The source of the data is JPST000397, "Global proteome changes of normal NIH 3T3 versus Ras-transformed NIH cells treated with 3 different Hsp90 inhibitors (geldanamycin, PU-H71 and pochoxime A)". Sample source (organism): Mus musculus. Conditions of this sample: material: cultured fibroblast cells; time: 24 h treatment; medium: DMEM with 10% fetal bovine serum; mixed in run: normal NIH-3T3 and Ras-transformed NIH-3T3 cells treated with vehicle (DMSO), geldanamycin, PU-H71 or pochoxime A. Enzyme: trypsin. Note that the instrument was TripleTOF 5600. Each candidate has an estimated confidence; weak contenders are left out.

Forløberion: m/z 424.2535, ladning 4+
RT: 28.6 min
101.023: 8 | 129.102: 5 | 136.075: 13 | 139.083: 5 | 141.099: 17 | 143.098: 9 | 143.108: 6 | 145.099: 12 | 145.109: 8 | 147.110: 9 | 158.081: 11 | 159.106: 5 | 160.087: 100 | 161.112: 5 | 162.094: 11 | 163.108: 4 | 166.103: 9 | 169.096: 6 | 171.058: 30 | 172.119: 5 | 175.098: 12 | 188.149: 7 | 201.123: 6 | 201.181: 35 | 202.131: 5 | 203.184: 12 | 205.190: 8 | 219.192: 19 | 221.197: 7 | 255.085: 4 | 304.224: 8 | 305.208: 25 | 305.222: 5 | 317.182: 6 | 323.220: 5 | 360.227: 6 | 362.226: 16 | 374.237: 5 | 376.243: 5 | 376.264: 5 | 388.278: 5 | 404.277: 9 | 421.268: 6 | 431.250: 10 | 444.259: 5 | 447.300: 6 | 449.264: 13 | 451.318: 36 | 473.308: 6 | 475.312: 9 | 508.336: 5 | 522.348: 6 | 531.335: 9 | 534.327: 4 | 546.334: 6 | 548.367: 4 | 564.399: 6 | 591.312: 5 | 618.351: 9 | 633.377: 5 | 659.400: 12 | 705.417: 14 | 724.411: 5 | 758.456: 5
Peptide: [iTRAQ8plex]-VTQLDLDGPK[iTRAQ8plex]
Confidence in the match: good
Elemental formula: C61[13C]14H128N18[15N]2O23
Calculated mass: 1692.9872 Da
Error: -1.3 ppm
Share of listed intensity explained: 9%
Bond coverage: 4 of 9
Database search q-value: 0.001
Protein: 28 kDa heat- and acid-stable phosphoprotein (Pdap1, Q3UHX2)
Residues whose order the peaks leave open: T2-Q3, L4-G8
Annotation:
101.023: 8 (?) | 129.102: 5 (?) | 136.075: 13 (?) | 139.083: 5 (?) | 141.099: 17 (?) | 143.098: 9 (?) | 143.108: 6 (?) | 145.099: 12 (?) | 145.109: 8 (?) | 147.110: 9 (?) | 158.081: 11 (?) | 159.106: 5 (?) | 160.087: 100 (?) | 161.112: 5 (?) | 162.094: 11 (?) | 163.108: 4 (?) | 166.103: 9 (?) | 169.096: 6 (?) | 171.058: 30 (?) | 172.119: 5 (?) | 175.098: 12 (?) | 188.149: 7 (?) | 201.123: 6 (?) | 201.181: 35 (?) | 202.131: 5 (?) | 203.184: 12 (?) | 205.190: 8 (?) | 219.192: 19 (?) | 221.197: 7 (?) | 255.085: 4 (?) | 304.224: 8 (?) | 305.208: 25 (?) | 305.222: 5 (?) | 317.182: 6 (?) | 323.220: 5 (?) | 360.227: 6 (?) | 362.226: 16 (?) | 374.237: 5 (?) | 376.243: 5 (?) | 376.264: 5 (?) | 388.278: 5 (?) | 404.277: 9 (b(1)) | 421.268: 6 (?) | 431.250: 10 (?) | 444.259: 5 (?) | 447.300: 6 (?) | 449.264: 13 (?) | 451.318: 36 (y(1)) | 473.308: 6 (?) | 475.312: 9 (?) | 508.336: 5 (?) | 522.348: 6 (?) | 531.335: 9 (y(2)-NH3) | 534.327: 4 (?) | 546.334: 6 (?) | 548.367: 4 (y(2)) | 564.399: 6 (?) | 591.312: 5 (?) | 618.351: 9 (?) | 633.377: 5 (b(3)) | 659.400: 12 (?) | 705.417: 14 (?) | 724.411: 5 (?) | 758.456: 5 (?)